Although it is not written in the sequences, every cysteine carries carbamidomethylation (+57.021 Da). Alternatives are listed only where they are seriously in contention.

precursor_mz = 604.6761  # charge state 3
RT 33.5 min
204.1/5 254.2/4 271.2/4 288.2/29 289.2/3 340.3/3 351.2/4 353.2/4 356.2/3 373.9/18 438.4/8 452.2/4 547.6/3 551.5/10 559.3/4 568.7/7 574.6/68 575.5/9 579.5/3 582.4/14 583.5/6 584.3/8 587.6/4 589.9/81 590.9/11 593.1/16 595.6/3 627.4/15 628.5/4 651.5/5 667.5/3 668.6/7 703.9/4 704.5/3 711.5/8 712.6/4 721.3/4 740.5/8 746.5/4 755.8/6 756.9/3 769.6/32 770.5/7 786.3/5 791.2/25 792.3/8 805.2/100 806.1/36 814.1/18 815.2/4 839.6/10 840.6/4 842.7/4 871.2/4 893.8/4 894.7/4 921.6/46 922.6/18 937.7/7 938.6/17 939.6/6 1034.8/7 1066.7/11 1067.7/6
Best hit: no reliable match
Neutral mass: 1811.006 Da

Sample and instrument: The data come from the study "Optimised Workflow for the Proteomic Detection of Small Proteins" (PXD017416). The sample was obtained from Bacillus subtilis subsp. subtilis str. 168. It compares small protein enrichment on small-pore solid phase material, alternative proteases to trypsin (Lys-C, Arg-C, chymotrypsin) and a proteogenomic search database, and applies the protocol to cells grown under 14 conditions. Sample details: strain: 168 trp+; material: cells (intracellular proteins); extract: Lys-C digest; method: LTQ Orbitrap Elite, CID. The proteins had been digested by trypsin. The method of fragmentation was CID. Fragment masses are of low resolution, good to about 0.5 m/z.